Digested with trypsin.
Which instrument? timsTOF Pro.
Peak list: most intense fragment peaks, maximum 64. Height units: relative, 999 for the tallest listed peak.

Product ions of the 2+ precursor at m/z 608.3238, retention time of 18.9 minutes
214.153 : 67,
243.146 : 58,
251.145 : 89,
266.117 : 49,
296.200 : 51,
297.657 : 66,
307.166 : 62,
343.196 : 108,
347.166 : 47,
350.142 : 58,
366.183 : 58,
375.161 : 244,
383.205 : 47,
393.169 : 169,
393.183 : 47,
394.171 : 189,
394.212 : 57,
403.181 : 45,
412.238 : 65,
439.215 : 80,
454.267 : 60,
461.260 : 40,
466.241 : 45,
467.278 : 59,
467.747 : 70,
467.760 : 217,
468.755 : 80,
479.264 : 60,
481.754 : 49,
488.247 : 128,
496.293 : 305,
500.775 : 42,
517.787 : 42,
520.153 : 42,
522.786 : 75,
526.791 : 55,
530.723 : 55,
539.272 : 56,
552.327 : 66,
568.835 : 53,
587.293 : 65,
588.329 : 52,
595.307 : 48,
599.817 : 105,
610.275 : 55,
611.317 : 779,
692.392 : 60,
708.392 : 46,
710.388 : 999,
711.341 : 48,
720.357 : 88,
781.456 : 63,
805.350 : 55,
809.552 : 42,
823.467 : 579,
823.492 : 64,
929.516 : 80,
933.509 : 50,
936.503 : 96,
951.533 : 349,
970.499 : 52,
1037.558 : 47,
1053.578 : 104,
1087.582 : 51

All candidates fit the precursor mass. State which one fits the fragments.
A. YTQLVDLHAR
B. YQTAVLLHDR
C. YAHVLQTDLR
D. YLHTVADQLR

A; YTQLVDLHAR. The b and y ions that match come to 10 for A, 4 for B, 1 for C and 1 for D.

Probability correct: 99%
Peak labels: 297.66: y5-NH3 2+ | 343.20: int TQL | 366.18: y3-NH3 | 375.16: b3-H2O | 383.21: y3 | 393.18: b3 | 412.24: y7 2+ | 467.76: y8-NH3 2+ | 479.26: y4-NH3 | 488.25: b4-H2O | 496.29: y4 | 517.79: y9-H2O 2+ | 526.79: y9 2+ | 599.82: precursor-NH3 2+ | 611.32: y5 | 692.39: y6-H2O | 710.39: y6 | 720.36: b6 | 823.47: y7 | 933.51: y8-H2O | 951.53: y8 | 970.50: b8